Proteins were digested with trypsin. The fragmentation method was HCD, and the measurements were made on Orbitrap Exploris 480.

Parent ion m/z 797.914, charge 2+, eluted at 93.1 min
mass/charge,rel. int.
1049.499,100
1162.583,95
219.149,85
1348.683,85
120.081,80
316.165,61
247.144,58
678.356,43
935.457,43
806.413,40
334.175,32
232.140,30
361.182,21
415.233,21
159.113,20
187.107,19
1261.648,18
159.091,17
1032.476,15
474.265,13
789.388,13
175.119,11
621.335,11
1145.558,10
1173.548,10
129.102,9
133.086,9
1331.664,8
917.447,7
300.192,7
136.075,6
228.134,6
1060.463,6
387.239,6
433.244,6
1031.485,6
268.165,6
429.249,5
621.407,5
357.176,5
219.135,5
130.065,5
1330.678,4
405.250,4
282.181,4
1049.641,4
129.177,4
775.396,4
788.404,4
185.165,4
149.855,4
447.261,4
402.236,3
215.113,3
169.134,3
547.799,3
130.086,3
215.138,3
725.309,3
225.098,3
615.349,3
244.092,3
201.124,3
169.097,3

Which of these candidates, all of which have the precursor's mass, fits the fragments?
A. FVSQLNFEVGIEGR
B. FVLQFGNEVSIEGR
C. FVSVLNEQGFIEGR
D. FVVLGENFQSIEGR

It is C, FVSVLNEQGFIEGR.

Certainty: very high, 99%
Peak annotations: immonium F at 120.081; int VS-CO at 159.113; int VS-H2O at 169.097; y1 at 175.119; int VS at 187.107; y2-NH3 at 215.113; a2 at 219.149; int LN at 228.134; y2 at 232.140; int NE at 244.092; b2 at 247.144; int SVL-H2O at 282.181; int SVL at 300.192; b3-H2O at 316.165; b3 at 334.175; int LNE at 357.176; y3 at 361.182; a4 at 405.250; b4-H2O at 415.233; b4 at 433.244; y4 at 474.265; y5 at 621.335; y6 at 678.356; y7-H2O at 788.404; y7 at 806.413; y8-H2O at 917.447; y8 at 935.457; y9-H2O at 1031.485; y9-NH3 at 1032.476; y9 at 1049.499; y10-NH3 at 1145.558; y10 at 1162.583; y11 at 1261.648; y12-H2O at 1330.678; y12-NH3 at 1331.664; y12 at 1348.683